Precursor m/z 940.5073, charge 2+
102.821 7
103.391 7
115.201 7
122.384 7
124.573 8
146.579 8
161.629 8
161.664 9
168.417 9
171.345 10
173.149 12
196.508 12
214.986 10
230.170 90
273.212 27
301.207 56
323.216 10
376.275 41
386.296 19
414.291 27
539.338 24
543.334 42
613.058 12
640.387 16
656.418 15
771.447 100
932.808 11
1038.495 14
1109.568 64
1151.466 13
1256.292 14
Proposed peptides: {"(+229.16)-ALELDPENETYK(+229.16)": "99%"}
PTMs: a TMT 6/10/11-plex tag on the N-terminus and a TMT 6/10/11-plex tag on K12
Molecular formula: C78[13C]8H136N16[15N]2O28
Share of listed intensity explained: 73%
Bonds covered: 8 of 11
Organism: Canis lupus
Observed mass: 1879.000 Da
Order taken from the database: P6-E9
Peak assignments: {"230.170": "intact tag", "273.212": "a1", "301.207": "b1", "376.275": "y1", "386.296": "a2", "414.291": "b2", "539.338": "y2", "543.334": "b3", "640.387": "y3", "656.418": "b4", "771.447": "b5", "1109.568": "y7"}

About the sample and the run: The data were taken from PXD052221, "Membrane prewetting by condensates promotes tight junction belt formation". Sample source (organism): Canis lupus familiaris. Recorded for this sample: strain: MDCK-II. Cleavage enzyme: trypsin. Run on Orbitrap Fusion Lumos.